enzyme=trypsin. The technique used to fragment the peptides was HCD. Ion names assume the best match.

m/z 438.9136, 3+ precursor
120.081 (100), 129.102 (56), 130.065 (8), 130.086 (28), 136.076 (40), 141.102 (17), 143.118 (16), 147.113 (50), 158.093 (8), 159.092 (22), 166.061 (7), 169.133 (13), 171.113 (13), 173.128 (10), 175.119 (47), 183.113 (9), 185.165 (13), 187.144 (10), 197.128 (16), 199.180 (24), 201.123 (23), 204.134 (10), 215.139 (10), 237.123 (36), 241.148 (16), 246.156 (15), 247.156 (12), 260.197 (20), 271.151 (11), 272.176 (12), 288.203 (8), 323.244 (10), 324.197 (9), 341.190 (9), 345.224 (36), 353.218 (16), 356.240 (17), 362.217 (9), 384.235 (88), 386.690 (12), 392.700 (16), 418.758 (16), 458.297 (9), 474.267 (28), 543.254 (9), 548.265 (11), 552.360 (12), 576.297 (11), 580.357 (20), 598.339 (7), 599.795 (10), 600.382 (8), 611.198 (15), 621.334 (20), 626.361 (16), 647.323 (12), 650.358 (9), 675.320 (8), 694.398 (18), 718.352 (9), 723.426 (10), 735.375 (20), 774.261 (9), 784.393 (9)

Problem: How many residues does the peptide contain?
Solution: Residue count: 11.

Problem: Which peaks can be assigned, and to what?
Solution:
- y1, 175.119
- y2, 246.156
- y3, 345.224
- y4, 474.267
- y5, 621.334
- y6, 735.375
- b2, 271.151
- b3, 384.235
- b4^2+, 241.148
- b5, 580.357
- b6, 694.398
- y1-NH3, 158.093
- y6-NH3, 718.352
- a3, 356.240
- a5, 552.360
- immonium F, 120.081

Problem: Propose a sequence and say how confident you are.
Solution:
* RNLPVNFEVAR (confident, 99%)